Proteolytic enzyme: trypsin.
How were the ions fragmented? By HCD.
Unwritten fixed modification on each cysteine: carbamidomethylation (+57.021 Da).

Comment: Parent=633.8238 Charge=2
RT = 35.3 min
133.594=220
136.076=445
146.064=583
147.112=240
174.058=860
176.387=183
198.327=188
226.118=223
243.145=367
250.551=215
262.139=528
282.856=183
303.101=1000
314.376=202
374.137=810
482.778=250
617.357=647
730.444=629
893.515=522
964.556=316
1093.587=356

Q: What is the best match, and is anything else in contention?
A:
* [Acetyl]-MEAYLNKIDK: 0.99

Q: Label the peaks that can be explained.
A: y1 147.112, y2 262.139, y5 617.357, y6 730.444, y7 893.515, y8^2 482.778, y9 1093.587, b1 174.058, b2 303.101, b3 374.137, a1 146.064, internal-NK 243.145, immonium Y 136.076

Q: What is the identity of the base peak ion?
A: The ion observed at m/z 303.101 is b2. It represents the first 2 residues (ME), charge 1+.

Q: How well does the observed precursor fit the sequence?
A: The computed m/z is 633.8236; the error is therefore +0.4 ppm.